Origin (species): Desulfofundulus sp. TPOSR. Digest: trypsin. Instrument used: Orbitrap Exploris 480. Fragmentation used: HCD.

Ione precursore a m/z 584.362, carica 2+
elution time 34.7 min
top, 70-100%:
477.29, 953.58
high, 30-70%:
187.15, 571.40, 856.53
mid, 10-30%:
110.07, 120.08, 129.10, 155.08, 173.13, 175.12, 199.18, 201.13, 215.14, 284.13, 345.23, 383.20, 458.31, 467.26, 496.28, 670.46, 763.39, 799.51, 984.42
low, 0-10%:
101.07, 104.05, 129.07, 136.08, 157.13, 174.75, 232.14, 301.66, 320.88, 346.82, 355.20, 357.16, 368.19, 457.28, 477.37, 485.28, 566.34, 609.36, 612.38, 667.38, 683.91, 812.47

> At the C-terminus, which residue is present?
R = arginine.

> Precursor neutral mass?
The value is 1166.709 Da, the product of (m/z − 1.00728) and 2.

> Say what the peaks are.
y1 = 175.12; y2 = 232.14; y3 = 345.23; y4 = 458.31; y5 = 571.40; y6 = 670.46; y7 = 799.51; y8 = 856.53; y9 = 953.58; y9 2+ = 477.29; b2 = 215.14; a2 = 187.15; internal PG = 155.08; internal PGE = 284.13; internal PGEV = 383.20; internal PGEVL = 496.28

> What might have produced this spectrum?
TIPGEVLILGR (99%)